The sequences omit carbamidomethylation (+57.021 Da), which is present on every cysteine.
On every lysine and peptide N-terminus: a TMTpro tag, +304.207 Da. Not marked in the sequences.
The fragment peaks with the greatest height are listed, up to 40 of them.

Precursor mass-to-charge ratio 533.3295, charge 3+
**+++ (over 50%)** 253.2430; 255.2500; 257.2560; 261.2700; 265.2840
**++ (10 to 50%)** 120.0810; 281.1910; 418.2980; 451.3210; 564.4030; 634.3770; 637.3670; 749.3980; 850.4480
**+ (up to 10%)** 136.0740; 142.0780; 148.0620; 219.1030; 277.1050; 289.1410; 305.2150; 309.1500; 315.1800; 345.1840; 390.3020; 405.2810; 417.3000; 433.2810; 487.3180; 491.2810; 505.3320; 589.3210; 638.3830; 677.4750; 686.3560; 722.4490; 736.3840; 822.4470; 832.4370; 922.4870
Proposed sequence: ISEDTAILK
Confidence: 0.99
Calculated mass: 1596.9584 Da; Mass error: +5.2 ppm; Matched intensity: 18%; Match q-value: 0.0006
Marked peaks: 305.2150 tag ion; 390.3020 a1; 418.2980 b1; 451.3210 y1; 487.3180 b2-H2O; 505.3320 b2; 564.4030 y2; 634.3770 b3; 749.3980 b4; 822.4470 a5; 832.4370 b5-H2O; 850.4480 b5

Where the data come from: Taxonomy: Cricetulus griseus. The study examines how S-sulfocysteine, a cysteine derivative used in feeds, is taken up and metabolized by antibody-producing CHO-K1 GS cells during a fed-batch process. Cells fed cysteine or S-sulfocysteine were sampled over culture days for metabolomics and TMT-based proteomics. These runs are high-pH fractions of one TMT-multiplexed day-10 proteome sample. Sample details: run type: fraction series; strain: CHO-K1 GS; material: cells; extract: tryptic peptides, high pH reversed-phase fraction; fraction: fraction 2. Proteolysis: trypsin. What were the spectra measured on? timsTOF Pro.